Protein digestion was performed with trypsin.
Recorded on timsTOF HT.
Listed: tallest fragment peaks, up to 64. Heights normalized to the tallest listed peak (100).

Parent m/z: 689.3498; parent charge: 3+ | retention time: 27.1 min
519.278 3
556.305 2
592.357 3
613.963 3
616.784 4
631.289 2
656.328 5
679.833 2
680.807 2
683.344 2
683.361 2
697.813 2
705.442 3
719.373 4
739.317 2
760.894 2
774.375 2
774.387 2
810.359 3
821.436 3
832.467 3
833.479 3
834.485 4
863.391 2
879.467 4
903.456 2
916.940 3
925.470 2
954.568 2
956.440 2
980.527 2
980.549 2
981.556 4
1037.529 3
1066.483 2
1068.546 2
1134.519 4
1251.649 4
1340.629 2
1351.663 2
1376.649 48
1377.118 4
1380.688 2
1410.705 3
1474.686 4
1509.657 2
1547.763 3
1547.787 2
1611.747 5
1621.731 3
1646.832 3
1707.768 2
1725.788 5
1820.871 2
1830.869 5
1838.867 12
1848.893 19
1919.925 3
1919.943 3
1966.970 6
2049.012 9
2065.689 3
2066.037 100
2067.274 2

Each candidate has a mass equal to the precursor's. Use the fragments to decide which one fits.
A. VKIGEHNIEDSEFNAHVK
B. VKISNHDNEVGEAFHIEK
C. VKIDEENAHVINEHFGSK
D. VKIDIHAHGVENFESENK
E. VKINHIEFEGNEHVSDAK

E: VKINHIEFEGNEHVSDAK. The counts of b and y ions that match are 7 for A, 5 for B, 6 for C, 7 for D and 19 for E.

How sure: 0.99
Peaks accounted for: y5 = 519.278, b5 = 592.357, y11^2 = 616.784, y17^3 = 656.328, prec-H2O^3 = 683.344, b6 = 705.442, b13^2 = 774.387, b7 = 834.485, y15^2 = 863.391, y9 = 956.440, b8 = 981.556, b12 = 1410.705, y13 = 1474.686, b13 = 1547.763, y14 = 1611.747, b14 = 1646.832, y15-H2O = 1707.768, y15 = 1725.788, y16-H2O = 1820.871, b16-H2O = 1830.869, y16 = 1838.867, b16 = 1848.893, b17 = 1919.925, y17 = 1966.970, prec = 2066.037